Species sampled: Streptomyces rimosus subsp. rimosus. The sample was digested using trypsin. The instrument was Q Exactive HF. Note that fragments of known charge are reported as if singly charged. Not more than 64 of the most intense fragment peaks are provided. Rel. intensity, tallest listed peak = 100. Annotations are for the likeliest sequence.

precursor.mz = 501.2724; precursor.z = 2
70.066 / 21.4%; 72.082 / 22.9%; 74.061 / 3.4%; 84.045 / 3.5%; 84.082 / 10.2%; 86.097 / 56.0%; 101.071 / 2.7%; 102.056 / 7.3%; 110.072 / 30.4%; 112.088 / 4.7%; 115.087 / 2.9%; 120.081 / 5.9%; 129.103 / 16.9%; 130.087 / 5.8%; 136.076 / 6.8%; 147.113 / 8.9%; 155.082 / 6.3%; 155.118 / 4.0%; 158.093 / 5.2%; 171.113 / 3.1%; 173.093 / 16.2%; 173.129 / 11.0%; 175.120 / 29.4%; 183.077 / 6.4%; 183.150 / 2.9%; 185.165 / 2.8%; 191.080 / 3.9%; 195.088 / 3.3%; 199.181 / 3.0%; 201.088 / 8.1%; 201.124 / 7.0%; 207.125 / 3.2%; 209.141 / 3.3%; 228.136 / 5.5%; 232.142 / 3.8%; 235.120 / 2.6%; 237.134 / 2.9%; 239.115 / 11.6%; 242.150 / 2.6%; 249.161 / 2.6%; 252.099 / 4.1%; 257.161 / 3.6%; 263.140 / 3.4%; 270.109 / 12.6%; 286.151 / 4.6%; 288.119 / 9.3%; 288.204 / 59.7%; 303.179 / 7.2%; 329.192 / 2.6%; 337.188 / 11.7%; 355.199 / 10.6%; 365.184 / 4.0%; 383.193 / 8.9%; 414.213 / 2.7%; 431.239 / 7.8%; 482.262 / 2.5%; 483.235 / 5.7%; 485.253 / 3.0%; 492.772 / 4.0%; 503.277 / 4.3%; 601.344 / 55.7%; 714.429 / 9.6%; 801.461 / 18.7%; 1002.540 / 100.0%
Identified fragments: 175.12 -> y1, 232.14 -> y2, 303.18 -> y3, 431.24 -> y4, 601.34 -> y6, 714.43 -> y7, 801.46 -> y8, 201.09 -> b2, 288.12 -> b3, 158.09 -> y1-NH3, 286.15 -> y3-NH3, 414.21 -> y4-NH3, 485.25 -> y5-NH3, 183.08 -> b2-H2O, 270.11 -> b3-H2O, 383.19 -> b4-H2O, 482.26 -> b5-H2O, 102.06 -> a1, 173.09 -> a2, 171.11 -> VA internal, 173.13 -> SI-CO internal, 201.12 -> SI internal, 72.08 -> imm. V, 84.05 -> imm. E-H2O, 86.10 -> imm. L/I, 101.07 -> imm. Q, 112.09 -> imm. R-NH3
Candidate peptides:
  EASIVAQAGR (almost certain)
Mods: none | Theoretical neutral mass: 1000.5302 Da | Precursor mass error: +0.1 ppm | Matched intensity: 46% | From protein: Protein translocase subunit SecA (secA, A0ABY3Z7G9) | Precursor neutral mass: 1000.530 Da